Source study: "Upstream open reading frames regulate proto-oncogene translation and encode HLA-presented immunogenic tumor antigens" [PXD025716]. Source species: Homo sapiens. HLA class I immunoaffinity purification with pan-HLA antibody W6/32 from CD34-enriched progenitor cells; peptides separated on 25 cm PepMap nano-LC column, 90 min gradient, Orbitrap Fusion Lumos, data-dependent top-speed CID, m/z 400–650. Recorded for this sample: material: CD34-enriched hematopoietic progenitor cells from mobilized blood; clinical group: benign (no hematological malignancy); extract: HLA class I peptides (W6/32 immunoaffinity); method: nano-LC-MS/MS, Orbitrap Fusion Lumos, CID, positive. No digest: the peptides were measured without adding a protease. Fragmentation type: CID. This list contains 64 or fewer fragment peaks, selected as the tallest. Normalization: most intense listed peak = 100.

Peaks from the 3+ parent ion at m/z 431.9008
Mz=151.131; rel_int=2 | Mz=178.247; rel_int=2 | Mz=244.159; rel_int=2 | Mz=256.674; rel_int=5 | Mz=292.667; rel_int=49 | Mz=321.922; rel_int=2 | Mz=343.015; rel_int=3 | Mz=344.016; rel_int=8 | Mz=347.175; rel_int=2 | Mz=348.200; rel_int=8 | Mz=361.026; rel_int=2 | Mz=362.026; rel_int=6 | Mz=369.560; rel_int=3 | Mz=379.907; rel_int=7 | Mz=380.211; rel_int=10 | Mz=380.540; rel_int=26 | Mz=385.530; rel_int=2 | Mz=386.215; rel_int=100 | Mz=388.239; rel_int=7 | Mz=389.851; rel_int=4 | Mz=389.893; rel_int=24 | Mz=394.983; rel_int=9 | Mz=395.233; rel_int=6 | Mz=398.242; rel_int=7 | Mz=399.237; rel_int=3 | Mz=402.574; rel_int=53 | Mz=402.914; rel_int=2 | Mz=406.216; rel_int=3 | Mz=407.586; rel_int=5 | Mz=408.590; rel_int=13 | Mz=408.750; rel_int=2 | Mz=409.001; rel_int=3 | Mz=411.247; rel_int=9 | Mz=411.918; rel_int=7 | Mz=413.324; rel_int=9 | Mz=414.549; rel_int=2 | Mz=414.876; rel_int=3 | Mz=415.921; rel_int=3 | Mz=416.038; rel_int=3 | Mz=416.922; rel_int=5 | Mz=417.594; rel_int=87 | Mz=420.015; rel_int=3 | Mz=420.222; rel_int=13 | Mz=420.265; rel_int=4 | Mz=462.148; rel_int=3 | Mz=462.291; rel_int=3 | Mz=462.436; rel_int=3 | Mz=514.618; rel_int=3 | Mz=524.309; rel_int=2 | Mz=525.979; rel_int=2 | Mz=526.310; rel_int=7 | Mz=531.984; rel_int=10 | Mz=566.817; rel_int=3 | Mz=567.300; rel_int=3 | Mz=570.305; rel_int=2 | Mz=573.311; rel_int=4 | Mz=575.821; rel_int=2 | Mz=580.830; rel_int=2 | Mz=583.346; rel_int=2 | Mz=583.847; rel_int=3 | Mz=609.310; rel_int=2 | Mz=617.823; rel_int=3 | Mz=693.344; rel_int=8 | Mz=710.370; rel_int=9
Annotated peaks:
710.370  y6
292.667  b5^2
693.344  y6-17
347.175  y6-17^2
567.300  b5-17
Putative peptide: RRVGDGVQRNH
How sure: 0.60